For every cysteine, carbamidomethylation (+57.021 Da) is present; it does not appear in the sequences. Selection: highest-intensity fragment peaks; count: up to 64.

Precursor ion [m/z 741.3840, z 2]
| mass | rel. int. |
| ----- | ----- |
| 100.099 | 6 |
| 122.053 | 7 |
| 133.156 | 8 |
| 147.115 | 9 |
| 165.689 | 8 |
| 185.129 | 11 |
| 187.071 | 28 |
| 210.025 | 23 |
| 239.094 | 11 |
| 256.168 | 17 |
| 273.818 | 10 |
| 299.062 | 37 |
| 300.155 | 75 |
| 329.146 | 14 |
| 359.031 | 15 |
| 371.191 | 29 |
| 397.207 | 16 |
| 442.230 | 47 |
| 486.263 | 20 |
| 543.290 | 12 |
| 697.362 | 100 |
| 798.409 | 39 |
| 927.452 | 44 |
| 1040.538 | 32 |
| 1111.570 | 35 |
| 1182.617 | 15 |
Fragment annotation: 147.115 y1 +K | 486.263 y4 +PNQ | 543.290 y5 +G | 697.362 y7 +PG | 798.409 y8 +T | 927.452 y9 +E | 1040.538 y10 +L | 1111.570 y11 +A | 1182.617 y12 +A | 187.071 b2 +DA | 300.155 b3 +L | 371.191 b4 +A | 442.230 b5 +A | 185.129 internal AL | 256.168 internal ALA
Peptide call: DALAALETPGGPNQK - 99%
Modified residues: none
Backbone bonds with an ion: 10 of 14
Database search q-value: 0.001
Measured neutral mass: 1480.753 Da

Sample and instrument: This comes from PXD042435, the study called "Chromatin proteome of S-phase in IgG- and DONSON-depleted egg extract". In terms of species, the sample is from Xenopus laevis. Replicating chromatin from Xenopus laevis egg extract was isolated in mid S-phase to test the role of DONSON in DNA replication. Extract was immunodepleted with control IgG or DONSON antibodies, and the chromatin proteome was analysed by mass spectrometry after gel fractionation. The sample: material: egg extract replicating chromatin; fraction: band 04. Proteins were cut into peptides with trypsin. Recorded on Orbitrap Fusion Lumos.